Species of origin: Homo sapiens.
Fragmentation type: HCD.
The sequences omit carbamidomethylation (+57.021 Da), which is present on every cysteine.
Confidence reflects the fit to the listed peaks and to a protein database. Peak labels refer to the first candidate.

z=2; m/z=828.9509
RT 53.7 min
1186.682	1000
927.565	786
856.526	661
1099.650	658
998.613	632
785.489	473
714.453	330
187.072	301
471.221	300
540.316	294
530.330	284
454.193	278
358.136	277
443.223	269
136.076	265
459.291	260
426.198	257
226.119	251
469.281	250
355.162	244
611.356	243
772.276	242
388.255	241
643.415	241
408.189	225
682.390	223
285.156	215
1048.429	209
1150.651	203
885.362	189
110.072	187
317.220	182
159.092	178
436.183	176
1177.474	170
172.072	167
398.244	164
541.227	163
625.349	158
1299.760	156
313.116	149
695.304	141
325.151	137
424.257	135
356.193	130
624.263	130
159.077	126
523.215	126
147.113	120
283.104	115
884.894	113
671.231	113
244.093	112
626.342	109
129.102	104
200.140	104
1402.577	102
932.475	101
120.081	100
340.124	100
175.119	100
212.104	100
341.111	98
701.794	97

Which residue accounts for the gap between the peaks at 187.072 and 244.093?
The spacing of 57.021 matches glycine (G), whose residue mass is 57.021.

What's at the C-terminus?
K = lysine.

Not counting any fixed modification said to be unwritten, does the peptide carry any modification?
Negative.

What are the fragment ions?
147.113 -> y1, 317.220 -> y3, 388.255 -> y4, 459.291 -> y5, 530.330 -> y6, 643.415 -> y7, 714.453 -> y8, 785.489 -> y9, 856.526 -> y10, 927.565 -> y11, 1099.650 -> y13, 1186.682 -> y14, 1299.760 -> y15, 187.072 -> b2, 244.093 -> b3, 358.136 -> b4, 471.221 -> b5, 129.102 -> y1-H2O, 340.124 -> b4-H2O, 341.111 -> b4-NH3, 454.193 -> b5-NH3, 541.227 -> b6-NH3, 159.077 -> a2, 443.223 -> a5, 172.072 -> internal-GN, 285.156 -> internal-GNL

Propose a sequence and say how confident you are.
GEGNLSTAAAAALAAAAVK (prob. 99%)

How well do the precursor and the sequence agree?
Theory gives m/z 828.9494; the error is then +1.8 ppm.

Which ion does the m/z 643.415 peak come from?
Ion: y7. m/z: 643.415. Corresponds to the last 7 residues (LAAAAVK), charge 1+.

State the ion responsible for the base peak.
The peak at m/z 1186.682 is assigned to y14, which represents the last 14 residues (STAAAAALAAAAVK), charge 1+.